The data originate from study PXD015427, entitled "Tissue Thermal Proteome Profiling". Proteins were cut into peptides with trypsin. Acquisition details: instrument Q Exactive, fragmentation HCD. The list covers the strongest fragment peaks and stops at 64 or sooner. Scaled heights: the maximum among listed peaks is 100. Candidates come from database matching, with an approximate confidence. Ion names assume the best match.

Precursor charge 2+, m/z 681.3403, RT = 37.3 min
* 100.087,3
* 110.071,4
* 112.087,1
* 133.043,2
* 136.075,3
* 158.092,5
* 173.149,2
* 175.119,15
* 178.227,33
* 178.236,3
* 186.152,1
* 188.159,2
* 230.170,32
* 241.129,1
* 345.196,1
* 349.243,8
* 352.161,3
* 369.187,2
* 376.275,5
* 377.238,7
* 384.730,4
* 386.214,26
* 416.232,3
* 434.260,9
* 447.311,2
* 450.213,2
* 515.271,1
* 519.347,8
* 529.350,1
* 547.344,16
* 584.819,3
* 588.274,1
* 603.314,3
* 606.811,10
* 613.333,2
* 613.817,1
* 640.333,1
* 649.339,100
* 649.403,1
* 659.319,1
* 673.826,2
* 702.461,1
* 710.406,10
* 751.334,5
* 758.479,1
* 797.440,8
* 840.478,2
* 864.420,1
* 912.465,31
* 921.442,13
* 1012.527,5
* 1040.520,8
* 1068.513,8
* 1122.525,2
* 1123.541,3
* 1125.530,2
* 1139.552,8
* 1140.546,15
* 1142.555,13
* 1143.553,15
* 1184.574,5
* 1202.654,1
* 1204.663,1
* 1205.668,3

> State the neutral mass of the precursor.
With 1.00728 as the proton mass, (m/z − 1.00728) × 2 = 1360.666 Da.

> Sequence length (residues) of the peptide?
It has 9 residues.

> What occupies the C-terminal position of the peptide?
The residue is arginine (R).

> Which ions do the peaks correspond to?
175.119 -> y1; 450.213 -> y3; 377.238 -> b1; 434.260 -> b2; 547.344 -> b3; 710.406 -> b4; 797.440 -> b5; 912.465 -> b6; 1040.520 -> b7; 158.092 -> y1-NH3; 386.214 -> y3-CH4SO; 588.274 -> y5-CH4SO; 751.334 -> y6-CH4SO; 864.420 -> y7-CH4SO; 921.442 -> y8-CH4SO; 349.243 -> a1; 519.347 -> a3; 1012.527 -> a7; 649.339 -> precursor-CH4SO^2; 112.087 -> imm(R-NH3); 136.075 -> imm(Y); 230.170 -> intact tag

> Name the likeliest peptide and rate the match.
(+229.16)-FGLYSDQM(+15.99)R [0.99]

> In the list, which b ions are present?
b1, b2, b3, b4, b5, b6 and b7.

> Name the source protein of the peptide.
Apolipoprotein A-I (Apoa1, P04639), residues 182 to 190.

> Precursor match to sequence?
Expected m/z 681.3397; deviation +0.9 ppm.